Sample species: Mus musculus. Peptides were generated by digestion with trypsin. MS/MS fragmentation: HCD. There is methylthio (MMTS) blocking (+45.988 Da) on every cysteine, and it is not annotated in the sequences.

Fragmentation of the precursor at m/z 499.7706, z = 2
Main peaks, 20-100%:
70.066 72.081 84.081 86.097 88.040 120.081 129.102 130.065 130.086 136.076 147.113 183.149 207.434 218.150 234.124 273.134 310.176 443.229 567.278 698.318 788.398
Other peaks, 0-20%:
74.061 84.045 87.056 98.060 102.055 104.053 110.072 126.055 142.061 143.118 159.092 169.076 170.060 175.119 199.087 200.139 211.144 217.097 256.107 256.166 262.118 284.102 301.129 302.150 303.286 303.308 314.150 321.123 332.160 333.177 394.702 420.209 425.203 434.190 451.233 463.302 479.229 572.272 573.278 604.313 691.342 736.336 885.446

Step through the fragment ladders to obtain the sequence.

Precursor m/z 499.7706, charge 2+, neutral mass 997.527 Da.

Beginning at water plus a proton (19.018), read the y ions from the C-terminus:
y1 147.113: +128.095 = K
y2 310.176: +163.063 = Y
y4 604.313: +294.137 = perhaps F + F
y5 691.342: +87.029 = S
y6 788.398: +97.056 = P
y7 885.446: +97.048 = P
Difference between MH+ and the last y ion: 113.09 = L/I

Sequence with mass gaps: LPPS[gap 294.137]YK. Leu and Ile weigh the same, so both are written L.

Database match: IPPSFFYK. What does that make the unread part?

294.137 Da is FF, whose residues add up to 294.137.
Calculated mass 997.527 Da; observed 997.527 Da.

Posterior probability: 0.99
Fragment matches:
| m/z | ion |
|---|---|
| 70.066 | P immonium |
| 84.081 | K-NH3 immonium |
| 86.097 | L/I immonium |
| 120.081 | F immonium |
| 129.102 | y1-H2O |
| 130.086 | y1-NH3 |
| 136.076 | Y immonium |
| 147.113 | y1 |
| 183.149 | a2 |
| 211.144 | b2 |
| 310.176 | y2 |
| 314.150 | PSF-H2O internal |
| 332.160 | PSF internal |
| 394.702 | y6(2+) |
| 443.229 | y7(2+) |
| 479.229 | PSFF internal |
| 604.313 | y4 |
| 691.342 | y5 |
| 788.398 | y6 |
| 885.446 | y7 |